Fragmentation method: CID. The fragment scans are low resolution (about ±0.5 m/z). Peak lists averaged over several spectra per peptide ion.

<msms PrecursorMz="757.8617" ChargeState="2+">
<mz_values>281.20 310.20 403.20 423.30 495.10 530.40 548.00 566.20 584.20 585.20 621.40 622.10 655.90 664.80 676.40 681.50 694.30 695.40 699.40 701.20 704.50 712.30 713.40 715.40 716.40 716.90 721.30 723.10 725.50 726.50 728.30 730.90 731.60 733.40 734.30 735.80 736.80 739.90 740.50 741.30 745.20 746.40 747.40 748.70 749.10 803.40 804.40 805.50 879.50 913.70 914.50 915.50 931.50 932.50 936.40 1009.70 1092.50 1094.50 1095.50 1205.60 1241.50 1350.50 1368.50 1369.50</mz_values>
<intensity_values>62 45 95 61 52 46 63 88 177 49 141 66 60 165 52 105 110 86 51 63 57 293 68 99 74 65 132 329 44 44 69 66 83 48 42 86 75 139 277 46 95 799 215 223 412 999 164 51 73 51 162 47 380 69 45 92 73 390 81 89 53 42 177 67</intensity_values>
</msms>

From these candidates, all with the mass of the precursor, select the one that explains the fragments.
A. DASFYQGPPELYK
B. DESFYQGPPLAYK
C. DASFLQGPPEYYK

Answer: A

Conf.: very high
Identified fragments: 803.40 y7+; 746.40 y6+; 749.10 precursor-H2O++; 1094.50 y9+; 931.50 y8+; 712.30 b6+; 747.40 y6+ 13C; 584.20 b5+; 1368.50 b12+; 664.80 y11++; 804.40 y7+ 13C; 914.50 y8-NH3+; 621.40 y10++; 694.30 b6-H2O+; 403.20 b4-H2O+; 1205.60 b11+; 566.20 b5-H2O+; 1095.50 y9+ 13C; 1092.50 b10+; 932.50 y8+ 13C; 728.30 y6-H2O+; 713.40 b6+ 13C; 1369.50 b12+ 13C; 548.00 y9++; 423.30 y3+; 1241.50 y10+; 585.20 b5+ 13C; 915.50 y8-NH3+ 13C; 310.20 y2+; 1350.50 b12-H2O+